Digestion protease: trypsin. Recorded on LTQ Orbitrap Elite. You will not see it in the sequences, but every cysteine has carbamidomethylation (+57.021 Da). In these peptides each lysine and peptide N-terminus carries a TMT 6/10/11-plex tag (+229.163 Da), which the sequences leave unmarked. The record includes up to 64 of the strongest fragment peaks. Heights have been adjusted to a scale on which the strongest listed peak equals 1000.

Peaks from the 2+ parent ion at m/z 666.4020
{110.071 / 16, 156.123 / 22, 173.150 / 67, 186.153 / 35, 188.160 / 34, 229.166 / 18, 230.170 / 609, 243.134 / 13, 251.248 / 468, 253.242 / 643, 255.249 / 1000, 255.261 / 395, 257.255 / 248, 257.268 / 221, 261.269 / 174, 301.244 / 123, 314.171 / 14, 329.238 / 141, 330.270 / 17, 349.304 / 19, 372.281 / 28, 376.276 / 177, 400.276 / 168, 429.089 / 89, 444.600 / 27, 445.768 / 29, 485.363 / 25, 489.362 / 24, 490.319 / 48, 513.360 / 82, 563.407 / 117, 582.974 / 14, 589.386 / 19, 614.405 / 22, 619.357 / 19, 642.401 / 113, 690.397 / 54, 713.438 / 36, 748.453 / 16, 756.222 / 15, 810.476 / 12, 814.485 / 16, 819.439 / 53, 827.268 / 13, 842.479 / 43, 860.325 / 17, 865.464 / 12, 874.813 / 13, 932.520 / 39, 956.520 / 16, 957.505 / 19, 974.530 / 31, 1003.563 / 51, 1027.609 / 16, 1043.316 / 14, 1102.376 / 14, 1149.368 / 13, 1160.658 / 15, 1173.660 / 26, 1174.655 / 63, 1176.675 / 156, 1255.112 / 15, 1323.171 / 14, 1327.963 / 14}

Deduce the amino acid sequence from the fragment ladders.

Precursor m/z 666.4020, charge 2+, neutral mass 1330.789 Da.

y ions, from the C-terminus, starting at water plus a proton (19.018):
y1 376.276: +357.258 = K(+229.16)
y2 490.319: +114.043 = N
y3 619.357: +129.038 = E
y4 690.397: +71.040 = A
y5 819.439: +129.042 = E
y6 932.520: +113.081 = L/I
y7 1003.563: +71.043 = A
Step from the last y ion to MH+: 328.23 = V with the terminal +229.16

Starting from a proton (1.007), the b series reads from the N-terminus:
b1 329.238: +328.231 = V with the terminal +229.16
b2 400.276: +71.038 = A
b3 513.360: +113.084 = L/I
b4 642.401: +129.041 = E
b5 713.438: +71.037 = A
b6 842.479: +129.041 = E
b7 956.520: +114.041 = N
MH+ - H2O - last b ion: 357.27 = K(+229.16)

matched_peptide = VALEAENK; calculated_mass = 1330.786 Da. The steps do not tell L from I, so the letters chosen there are not shown by the ladders.

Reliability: high, 99%
Labelled peaks:
mz,ion
376.28,y1
490.32,y2
619.36,y3
690.40,y4
819.44,y5
932.52,y6
1003.56,y7
329.24,b1
400.28,b2
513.36,b3
642.40,b4
713.44,b5
842.48,b6
956.52,b7
301.24,a1
372.28,a2
485.36,a3
614.41,a4
814.49,a6
230.17,intact tag